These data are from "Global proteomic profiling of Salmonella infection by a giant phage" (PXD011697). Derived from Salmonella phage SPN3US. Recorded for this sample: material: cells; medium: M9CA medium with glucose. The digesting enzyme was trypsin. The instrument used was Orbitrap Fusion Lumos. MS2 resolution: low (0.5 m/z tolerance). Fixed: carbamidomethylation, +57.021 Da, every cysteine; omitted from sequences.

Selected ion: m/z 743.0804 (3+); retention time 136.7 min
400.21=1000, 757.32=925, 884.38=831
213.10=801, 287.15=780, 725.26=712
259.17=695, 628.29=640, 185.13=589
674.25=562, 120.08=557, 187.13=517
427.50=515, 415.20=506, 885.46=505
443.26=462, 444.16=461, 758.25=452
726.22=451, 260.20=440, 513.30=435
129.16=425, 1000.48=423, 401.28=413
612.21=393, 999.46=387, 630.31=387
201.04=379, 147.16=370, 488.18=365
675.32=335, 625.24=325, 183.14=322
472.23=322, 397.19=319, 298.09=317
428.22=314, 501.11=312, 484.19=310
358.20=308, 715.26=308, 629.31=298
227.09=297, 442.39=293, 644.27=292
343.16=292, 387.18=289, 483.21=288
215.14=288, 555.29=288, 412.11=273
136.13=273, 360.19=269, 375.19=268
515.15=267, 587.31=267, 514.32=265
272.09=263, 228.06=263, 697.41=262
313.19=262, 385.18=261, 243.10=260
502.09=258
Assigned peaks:
| m/z | ion |
|---|---|
| 120.08 | F immonium |
| 147.16 | y1 |
| 243.10 | y2-NH3 |
| 259.17 | a2 |
| 287.15 | b2 |
| 375.19 | y3 |
| 400.21 | b3 |
| 488.18 | y4 |
| 513.30 | b4 |
| 587.31 | y5 |
| 628.29 | b5 |
| 629.31 | b5 iso1 |
| 674.25 | y6 |
| 757.32 | b6 |
| 758.25 | b6 iso1 |
| 884.38 | y8 |
| 885.46 | y8 iso1 |
| 999.46 | y9 |
What it could be:
1. (+26)-FILLDEPFAGVDPISVIDIK - high
Mods: an acetaldehyde adduct on the N-terminus
Theoretical neutral mass: 2226.2188 Da
Matched intensity: 37%
Backbone bonds with an ion: 12 of 19
Observed mass: 2226.219 Da